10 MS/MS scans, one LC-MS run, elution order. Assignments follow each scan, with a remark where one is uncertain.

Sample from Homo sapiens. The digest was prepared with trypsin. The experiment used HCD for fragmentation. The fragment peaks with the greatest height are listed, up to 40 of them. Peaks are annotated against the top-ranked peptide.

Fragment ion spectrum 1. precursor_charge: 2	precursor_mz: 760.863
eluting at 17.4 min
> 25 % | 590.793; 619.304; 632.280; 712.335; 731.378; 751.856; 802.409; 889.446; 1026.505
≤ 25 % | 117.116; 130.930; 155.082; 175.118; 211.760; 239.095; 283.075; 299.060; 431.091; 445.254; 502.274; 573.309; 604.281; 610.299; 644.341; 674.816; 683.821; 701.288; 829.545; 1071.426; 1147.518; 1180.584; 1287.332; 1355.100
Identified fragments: 175.118 (y1), 445.254 (y4), 502.274 (y5), 573.309 (y6), 644.341 (y7), 731.378 (y8), 802.409 (y9), 889.446 (y10), 1026.505 (y11), 1180.584 (y13), 590.793 (y13^2+), 619.304 (y14^2+), 683.821 (y15^2+), 712.335 (y16^2+), 155.082 (b2), 632.280 (b7), 1147.518 (b14), 610.299 (y14-H2O^2+), 674.816 (y15-H2O^2+), 701.288 (b8-H2O), 604.281 (a7), 751.856 (precursor-H2O^2+)
Peptide call: PGEGPGHSASAAGAQAR (99%)
Chemical formula: C61H97N23O23
Protein's organism: Homo sapiens

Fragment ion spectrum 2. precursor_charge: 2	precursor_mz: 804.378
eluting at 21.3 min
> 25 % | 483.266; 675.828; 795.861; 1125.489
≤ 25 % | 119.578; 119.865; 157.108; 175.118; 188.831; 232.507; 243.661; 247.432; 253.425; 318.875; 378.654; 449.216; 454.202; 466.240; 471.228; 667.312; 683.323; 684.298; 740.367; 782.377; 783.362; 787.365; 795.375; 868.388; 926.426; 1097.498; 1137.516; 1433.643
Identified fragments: 175.118 (y1), 483.266 (y5), 740.367 (y8), 926.426 (y10), 1137.516 (y12), 675.828 (y14^2+), 471.228 (b5), 868.388 (b9), 1125.489 (b12), 1433.643 (b16), 157.108 (y1-H2O), 466.240 (y5-NH3), 667.312 (y14-NH3^2+), 454.202 (b5-NH3), 1097.498 (a12), 795.375 (precursor-H2O^2+), 795.861 (precursor-NH3^2+)
Peptide call: AGEGRPNGEGAEPGPGR (90%)
Chemical formula: C64H102N24O25
Protein's organism: Homo sapiens

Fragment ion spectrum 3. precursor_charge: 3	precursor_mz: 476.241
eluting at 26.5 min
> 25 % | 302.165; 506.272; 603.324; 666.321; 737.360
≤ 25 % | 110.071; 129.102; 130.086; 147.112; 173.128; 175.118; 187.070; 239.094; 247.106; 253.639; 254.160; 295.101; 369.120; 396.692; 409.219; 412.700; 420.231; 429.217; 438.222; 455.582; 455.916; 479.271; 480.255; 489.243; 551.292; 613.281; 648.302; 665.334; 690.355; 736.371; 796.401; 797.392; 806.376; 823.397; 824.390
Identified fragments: 175.118 (y1), 409.219 (y3), 506.272 (y4), 253.639 (y4^2+), 603.324 (y5), 302.165 (y5^2+), 690.355 (y6), 254.160 (b2), 480.255 (b4), 551.292 (b5), 666.321 (b6), 737.360 (b7), 824.390 (b8), 412.700 (b8^2+), 489.243 (y4-NH3), 648.302 (b6-H2O), 806.376 (b8-H2O), 187.070 (AD internal)
Peptide call: RPPQ[Deamidated]ADASPPYAR (99%)
Chemical formula: C62H95N19O20
Protein's organism: Homo sapiens

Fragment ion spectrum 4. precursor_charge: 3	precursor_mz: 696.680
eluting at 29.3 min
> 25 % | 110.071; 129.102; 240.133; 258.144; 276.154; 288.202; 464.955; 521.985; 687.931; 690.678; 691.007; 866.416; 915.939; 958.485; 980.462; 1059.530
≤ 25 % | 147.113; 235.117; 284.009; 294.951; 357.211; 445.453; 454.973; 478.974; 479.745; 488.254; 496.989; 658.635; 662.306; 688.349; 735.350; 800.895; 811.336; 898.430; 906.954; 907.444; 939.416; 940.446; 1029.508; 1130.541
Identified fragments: 147.113 (y1), 276.154 (y2), 958.485 (y8), 479.745 (y8^2+), 1059.530 (y9), 800.895 (y14^2+), 866.416 (y15^2+), 915.939 (y16^2+), 980.462 (y17^2+), 258.144 (b2), 357.211 (b3), 488.254 (b4), 1029.508 (b9), 1130.541 (b10), 906.954 (b16^2+), 129.102 (y1-H2O), 735.350 (y13-H2O^2+), 907.444 (y16-NH3^2+), 240.133 (b2-H2O), 898.430 (b16-NH3^2+), 690.678 (precursor-H2O^3+), 691.007 (precursor-NH3^3+)
Peptide call: KEVMLQNGETPKDLNDEK (90%)
Chemical formula: C87H146N24O33S
Protein's organism: Homo sapiens

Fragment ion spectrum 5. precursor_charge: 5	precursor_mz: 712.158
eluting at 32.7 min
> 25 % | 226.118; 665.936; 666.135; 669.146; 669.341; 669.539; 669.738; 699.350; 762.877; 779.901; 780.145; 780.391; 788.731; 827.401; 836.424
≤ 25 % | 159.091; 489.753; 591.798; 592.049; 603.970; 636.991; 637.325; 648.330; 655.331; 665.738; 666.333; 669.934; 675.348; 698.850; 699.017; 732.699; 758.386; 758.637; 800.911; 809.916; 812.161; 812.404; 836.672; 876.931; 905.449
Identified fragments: 905.449 (y19^2+), 603.970 (y19^3+), 636.991 (y20^3+), 699.017 (y21^3+), 732.699 (y22^3+), 788.731 (y24^3+), 226.118 (AGP internal), 159.091 (imm(W)), 637.325 (y20^3+ isotope), 699.350 (y21^3+ isotope)
Peptide call: GSAPQSGAKPSPQPATWVEGASSPRPPSSGAGPGSRR (60%)

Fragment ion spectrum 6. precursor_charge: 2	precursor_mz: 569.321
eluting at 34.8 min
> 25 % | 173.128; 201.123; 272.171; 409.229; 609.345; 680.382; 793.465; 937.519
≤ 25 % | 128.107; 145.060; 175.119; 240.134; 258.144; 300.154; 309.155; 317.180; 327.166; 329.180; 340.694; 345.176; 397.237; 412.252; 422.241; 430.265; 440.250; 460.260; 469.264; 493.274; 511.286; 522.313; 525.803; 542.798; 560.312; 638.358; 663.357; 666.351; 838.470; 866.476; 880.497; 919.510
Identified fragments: 175.119 (y1), 272.171 (y2), 409.229 (y3), 522.313 (y4), 609.345 (y5), 680.382 (y6), 340.694 (y6^2+), 793.465 (y7), 397.237 (y7^2+), 880.497 (y8), 937.519 (y9), 469.264 (y9^2+), 525.803 (y10^2+), 201.123 (b2), 258.144 (b3), 345.176 (b4), 866.476 (b9), 663.357 (y6-NH3), 919.510 (y9-H2O), 460.260 (y9-H2O^2+), 240.134 (b3-H2O), 327.166 (b4-H2O), 440.250 (b5-H2O), 511.286 (b6-H2O), 173.128 (a2), 317.180 (a4), 838.470 (a9), 560.312 (precursor-H2O^2+), 145.060 (GS internal), 329.180 (GSLA internal)
Peptide call: SLGSLASLHPR (99%)
Chemical formula: C49H84N16O15
Protein's organism: Homo sapiens

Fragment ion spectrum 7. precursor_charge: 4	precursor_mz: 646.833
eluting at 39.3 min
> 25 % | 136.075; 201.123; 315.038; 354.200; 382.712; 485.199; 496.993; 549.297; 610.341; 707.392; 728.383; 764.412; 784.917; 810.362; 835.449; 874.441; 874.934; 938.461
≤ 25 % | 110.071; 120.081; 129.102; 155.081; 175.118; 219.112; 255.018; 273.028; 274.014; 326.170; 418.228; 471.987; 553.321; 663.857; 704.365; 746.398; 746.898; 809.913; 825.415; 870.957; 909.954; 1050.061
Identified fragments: 175.118 (y1), 553.321 (y5), 610.341 (y6), 707.392 (y7), 354.200 (y7^2+), 764.412 (y8), 382.712 (y8^2+), 835.449 (y9), 418.228 (y9^2+), 326.170 (PLD internal), 110.071 (imm(H))
Peptide call: [Carbamyl]-GGEAEPLDLSLRAGPGGEAGPGGALHR (60%)

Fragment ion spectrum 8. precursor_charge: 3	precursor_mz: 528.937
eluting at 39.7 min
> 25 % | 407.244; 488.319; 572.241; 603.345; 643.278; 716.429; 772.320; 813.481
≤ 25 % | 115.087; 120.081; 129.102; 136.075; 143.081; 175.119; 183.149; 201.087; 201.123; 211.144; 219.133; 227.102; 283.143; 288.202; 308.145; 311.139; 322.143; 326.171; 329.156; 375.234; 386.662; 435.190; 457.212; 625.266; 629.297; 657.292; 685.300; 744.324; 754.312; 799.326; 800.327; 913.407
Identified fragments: 175.119 (y1), 288.202 (y2), 375.234 (y3), 488.319 (y4), 603.345 (y5), 716.429 (y6), 813.481 (y7), 407.244 (y7^2+), 329.156 (b3), 572.241 (b6), 643.278 (b7), 322.143 (b7^2+), 772.320 (b8), 386.662 (b8^2+), 435.190 (b9^2+), 625.266 (b7-H2O), 754.312 (b8-H2O), 744.324 (a8), 183.149 (PL-CO internal), 201.087 (EA internal), 201.123 (LS internal), 211.144 (PL internal), 227.102 (EP internal), 326.171 (PLD internal)
Peptide call: N[Deamidated]GRGGEAEPLDLSLR (99%)
Chemical formula: C65H109N21O25
Protein's organism: Homo sapiens

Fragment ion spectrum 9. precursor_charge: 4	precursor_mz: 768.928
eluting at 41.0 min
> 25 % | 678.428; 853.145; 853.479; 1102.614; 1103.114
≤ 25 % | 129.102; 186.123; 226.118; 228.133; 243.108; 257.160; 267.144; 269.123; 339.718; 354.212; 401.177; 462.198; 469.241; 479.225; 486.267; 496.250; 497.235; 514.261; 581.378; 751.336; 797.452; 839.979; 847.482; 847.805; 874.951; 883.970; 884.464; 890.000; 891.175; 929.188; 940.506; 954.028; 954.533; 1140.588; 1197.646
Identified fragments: 581.378 (y5), 678.428 (y6), 339.718 (y6^2+), 401.177 (b4), 514.261 (b5), 257.160 (y2-NH3), 269.123 (b3-H2O), 496.250 (b5-H2O), 497.235 (b5-NH3), 486.267 (a5), 226.118 (PAG internal), 354.212 (PAGK internal)
Peptide call: GTQNIPAGKPSLQTSSARM[Oxidation]PGSVIPPPLVR (60%)

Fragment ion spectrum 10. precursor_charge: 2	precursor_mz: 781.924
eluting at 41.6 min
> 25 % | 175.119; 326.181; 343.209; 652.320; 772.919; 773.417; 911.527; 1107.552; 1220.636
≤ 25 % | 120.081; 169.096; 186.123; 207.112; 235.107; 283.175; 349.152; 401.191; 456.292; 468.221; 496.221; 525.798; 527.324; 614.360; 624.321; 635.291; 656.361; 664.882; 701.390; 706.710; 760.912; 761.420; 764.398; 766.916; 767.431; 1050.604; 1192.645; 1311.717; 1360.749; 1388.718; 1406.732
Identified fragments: 175.119 (y1), 343.209 (y3), 456.292 (y4), 527.324 (y5), 614.360 (y6), 701.390 (y7), 911.527 (y9), 664.882 (y13^2+), 235.107 (b2), 349.152 (b4), 496.221 (b5), 652.320 (b6), 1107.552 (b11), 1220.636 (b12), 1388.718 (b14), 326.181 (y3-NH3), 1050.604 (y10-NH3), 525.798 (y10-NH3^2+), 1311.717 (y13-NH3), 656.361 (y13-NH3^2+), 635.291 (b6-NH3), 207.112 (a2), 468.221 (a5), 624.321 (a6), 1192.645 (a12), 772.919 (precursor-H2O^2+), 773.417 (precursor-NH3^2+), 169.096 (PA internal), 120.081 (imm(F))
Peptide call: SFGGFRPLSSALPAR (99%)
Chemical formula: C71H111N21O19
Protein's organism: Homo sapiens